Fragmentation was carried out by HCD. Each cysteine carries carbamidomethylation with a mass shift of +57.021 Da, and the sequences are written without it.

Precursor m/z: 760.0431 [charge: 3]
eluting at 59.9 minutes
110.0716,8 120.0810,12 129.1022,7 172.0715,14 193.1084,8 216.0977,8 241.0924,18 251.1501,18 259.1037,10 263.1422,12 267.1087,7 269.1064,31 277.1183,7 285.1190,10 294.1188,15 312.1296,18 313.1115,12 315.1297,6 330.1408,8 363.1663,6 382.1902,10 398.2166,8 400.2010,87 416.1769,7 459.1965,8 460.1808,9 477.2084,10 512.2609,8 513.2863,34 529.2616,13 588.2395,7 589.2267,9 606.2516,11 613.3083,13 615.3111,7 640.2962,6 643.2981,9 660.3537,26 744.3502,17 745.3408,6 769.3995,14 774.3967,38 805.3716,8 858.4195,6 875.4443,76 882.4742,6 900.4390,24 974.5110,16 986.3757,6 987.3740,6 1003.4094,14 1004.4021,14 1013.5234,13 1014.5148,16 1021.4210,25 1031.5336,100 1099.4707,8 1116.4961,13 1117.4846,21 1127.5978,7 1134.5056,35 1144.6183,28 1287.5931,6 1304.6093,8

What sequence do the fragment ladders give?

The precursor is at m/z 760.0431, its charge is 3+, and its neutral mass is 2277.107 Da.

Take water plus a proton (19.018) as the start and read the y series from the C-terminus:
y2 263.1422: +244.1244 = a gap that may be F + P, or L/I + M (this step gives no order)
y3 400.2010: +137.0588 = H
y4 513.2863: +113.0853 = L/I
y5 660.3537: +147.0674 = F
y6 774.3967: +114.0430 = N
y7 875.4443: +101.0476 = T
y8 974.5110: +99.0667 = V
y9 1031.5336: +57.0226 = G
y10 1144.6183: +113.0847 = L/I
Subtract the last y ion from the whole peptide (MH+): 1133.50 = an unassigned stretch

b series read N-terminus first; origin at a proton (1.007):
b2 172.0715: +171.0642 = a gap that may be G + N (this step gives no order)
b3 259.1037: +87.0322 = S
b4 330.1408: +71.0371 = A
b5 477.2084: +147.0676 = F
b6 606.2516: +129.0432 = E
b(n) 1021.4210: +415.1694 = an unassigned stretch
b(n) 1134.5056: +113.0846 = L/I
b(n) 1304.6093: +170.1037 = a gap that may be A + V, or G + L/I (this step gives no order)

Reading, N- to C-terminus: [171.0642 Da]SAFE[415.1694 Da]LLGVTNFLH[244.1244 Da] (unresolved stretches are given as masses). L = Leu or Ile.

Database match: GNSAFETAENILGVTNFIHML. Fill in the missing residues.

GN accounts for the 171.0642 gap (calc. 171.064).
TAEN accounts for the 415.1694 gap (calc. 415.170).
ML accounts for the 244.1244 gap (calc. 244.125).
Total: 2277.110 Da calculated, 2277.107 Da from the precursor.

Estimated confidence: 0.99
Assigned peaks: Imm-H 110.07, Imm-F 120.08, b_2 172.07, internal TN 216.10, b_3-H2O 241.09, internal IH 251.15, b_3 259.10, y_2 263.14, internal HM 269.11, internal FE 277.12, b_4-H2O 312.13, b_4-NH3 313.11, internal AEN 315.13, b_4 330.14, internal TNF 363.17, y_3-H2O 382.19, internal FIH 398.22, y_3 400.20, internal TAEN 416.18, b_5-H2O 459.20, b_5-NH3 460.18, b_5 477.21, internal NFIH 512.26, y_4 513.29, internal FIHM 529.26, b_6-H2O 588.24, b_6-NH3 589.23, b_6 606.25, y_5 660.35, y_6 774.40, y_7-NH3 858.42, y_7 875.44, y_8 974.51, b_10-H2O 1003.41, b_10-NH3 1004.40, y_9-H2O 1013.52, y_9-NH3 1014.51, b_10 1021.42, y_9 1031.53, b_11-H2O 1116.50, b_11-NH3 1117.48, y_10-NH3 1127.60, b_11 1134.51, y_10 1144.62, b_13-NH3 1287.59, b_13 1304.61